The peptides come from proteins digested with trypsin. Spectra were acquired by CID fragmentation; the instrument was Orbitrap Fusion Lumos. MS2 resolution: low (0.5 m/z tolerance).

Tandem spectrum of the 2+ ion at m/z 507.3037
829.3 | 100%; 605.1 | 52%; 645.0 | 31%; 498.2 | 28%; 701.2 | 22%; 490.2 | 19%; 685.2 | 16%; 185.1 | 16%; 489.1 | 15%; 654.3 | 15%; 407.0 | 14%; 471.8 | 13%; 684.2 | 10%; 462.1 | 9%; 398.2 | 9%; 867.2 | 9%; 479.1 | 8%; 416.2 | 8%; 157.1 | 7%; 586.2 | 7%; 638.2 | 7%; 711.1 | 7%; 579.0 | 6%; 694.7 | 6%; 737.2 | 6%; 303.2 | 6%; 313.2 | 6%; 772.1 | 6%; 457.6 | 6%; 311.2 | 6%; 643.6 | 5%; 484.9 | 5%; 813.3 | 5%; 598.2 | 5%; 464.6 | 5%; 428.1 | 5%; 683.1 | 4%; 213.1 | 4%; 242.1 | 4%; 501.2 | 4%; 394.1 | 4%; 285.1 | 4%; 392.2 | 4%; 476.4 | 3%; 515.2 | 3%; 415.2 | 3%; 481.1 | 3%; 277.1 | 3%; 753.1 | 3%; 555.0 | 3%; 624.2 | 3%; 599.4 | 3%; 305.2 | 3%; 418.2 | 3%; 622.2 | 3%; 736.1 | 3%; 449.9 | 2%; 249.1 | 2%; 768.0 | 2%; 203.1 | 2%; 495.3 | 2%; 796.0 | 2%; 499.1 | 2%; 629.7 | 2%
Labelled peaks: {"303.2": "y3", "416.2": "y4", "515.2": "y5", "586.2": "y6", "701.2": "y7", "829.3": "y9", "471.8": "y10^2", "185.1": "b2", "313.2": "b4", "428.1": "b5", "598.2": "b7", "711.1": "b8", "867.2": "b10", "398.2": "y4-H2O", "684.2": "y7-NH3", "481.1": "b6-H2O"}
Proposed sequence: ALGADAVIGVK, probability 99%
Mods: none
Elemental formula: C45H80N12O14
Calculated monoisotopic mass: 1012.5917 Da
Precursor mass error: +1.1 ppm
Bonds covered: 8 of 10